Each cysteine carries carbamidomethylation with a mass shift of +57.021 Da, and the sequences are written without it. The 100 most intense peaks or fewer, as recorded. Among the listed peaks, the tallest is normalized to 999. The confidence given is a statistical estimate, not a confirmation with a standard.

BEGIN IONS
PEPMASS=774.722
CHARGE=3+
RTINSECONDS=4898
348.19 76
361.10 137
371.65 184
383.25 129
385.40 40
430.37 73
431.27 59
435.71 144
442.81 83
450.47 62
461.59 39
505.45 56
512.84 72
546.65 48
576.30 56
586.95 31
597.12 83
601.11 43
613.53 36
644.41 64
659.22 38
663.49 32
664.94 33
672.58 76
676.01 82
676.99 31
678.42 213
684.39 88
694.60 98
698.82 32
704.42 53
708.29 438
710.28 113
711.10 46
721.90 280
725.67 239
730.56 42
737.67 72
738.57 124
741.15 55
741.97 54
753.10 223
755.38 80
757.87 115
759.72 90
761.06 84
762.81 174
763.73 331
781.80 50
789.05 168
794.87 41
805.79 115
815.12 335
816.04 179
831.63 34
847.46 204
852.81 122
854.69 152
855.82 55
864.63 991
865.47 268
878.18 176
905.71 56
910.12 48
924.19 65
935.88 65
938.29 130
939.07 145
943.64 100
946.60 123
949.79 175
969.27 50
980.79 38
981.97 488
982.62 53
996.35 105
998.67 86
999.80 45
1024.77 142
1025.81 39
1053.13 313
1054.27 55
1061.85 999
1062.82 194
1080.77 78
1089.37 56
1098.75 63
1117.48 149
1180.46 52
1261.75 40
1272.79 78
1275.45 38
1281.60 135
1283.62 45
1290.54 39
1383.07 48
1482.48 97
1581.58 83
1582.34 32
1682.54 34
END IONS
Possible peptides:
1. AECSFVSTDWDGIIPALNAKK | 0.99
Elemental formula: C103H160N26O33S
Matched intensity: 36%
Backbone bonds with an ion: 11 of 20
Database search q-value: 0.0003
Residues whose order the peaks leave open: A1-E2, S7-D9, W10-D11, A16-K21
Assignments:
644.41,y6
854.69,y8
512.84,y10 2+
663.49,y12 2+
442.81,y12 3+
815.12,y15 2+
864.63,y16 2+
938.29,y17 2+
981.97,y18 2+
1061.85,y19 2+
708.29,y19 3+
361.10,b3
678.42,b12 2+
1581.58,b14
1024.77,y10 or b19 2+
855.82,y8 isotope

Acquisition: Experimental condition: material: root nodule bacteroids. Proteolysis: trypsin. Setup: LTQ Orbitrap, CID. Fragment m/z values are accurate only to about 0.5.